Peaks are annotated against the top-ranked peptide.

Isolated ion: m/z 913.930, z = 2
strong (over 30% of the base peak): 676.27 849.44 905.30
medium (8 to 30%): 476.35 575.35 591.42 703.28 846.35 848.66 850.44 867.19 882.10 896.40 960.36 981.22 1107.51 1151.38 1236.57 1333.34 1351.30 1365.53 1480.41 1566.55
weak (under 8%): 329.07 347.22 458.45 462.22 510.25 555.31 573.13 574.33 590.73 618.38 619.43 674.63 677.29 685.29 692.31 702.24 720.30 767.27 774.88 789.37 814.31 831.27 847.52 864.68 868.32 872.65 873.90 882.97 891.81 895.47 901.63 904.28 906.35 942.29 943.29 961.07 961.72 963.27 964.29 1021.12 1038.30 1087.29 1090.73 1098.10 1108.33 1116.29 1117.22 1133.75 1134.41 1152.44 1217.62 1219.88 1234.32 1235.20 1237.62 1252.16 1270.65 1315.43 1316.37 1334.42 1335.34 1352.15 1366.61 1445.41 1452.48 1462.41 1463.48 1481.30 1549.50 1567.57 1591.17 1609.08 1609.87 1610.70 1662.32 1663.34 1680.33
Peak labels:
905.30 parent-H2O 2+
849.44 b7-H2O
676.27 y6
960.36 y9
1566.55 y14
1107.51 y10
846.35 y8
1236.57 y11
850.44 b7-H2O M+1
476.35 y4
1151.38 b10
1333.34 b12-H2O
575.35 y5
1351.30 b12
1480.41 b13
867.19 b7
1365.53 y12
981.22 b8
703.28 b6-NH3
591.42 b5
1237.62 y11 M+1
720.30 b6
677.29 y6 M+1
1134.41 b10-NH3
702.24 b6-H2O
789.37 y7
1352.15 b12 M+1
1463.48 b13-NH3
1567.57 y14 M+1
963.27 b8-H2O
329.07 y3-H2O
573.13 b5-H2O
1234.32 b11-H2O
847.52 y8 M+1
1152.44 b10 M+1
1366.61 y12 M+1
1462.41 b13-H2O
1038.30 b9
1108.33 y10 M+1
1481.30 b13 M+1
868.32 b7 M+1
ID: LM(+15.99)NSEEFNGLTVEEAK 99%
PTMs: oxidation on M2; Formula: C77H123N19O30S; Cleavages seen: 11 of 15; Protein: Leucine--tRNA ligase (leuS, A0A1M6BID4); Precursor neutral mass: 1825.845 Da

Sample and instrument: Sample details: medium: YCFA medium. Digestion protease: trypsin. Spectra were acquired by CID fragmentation. Fragment m/z values are accurate only to about 0.5.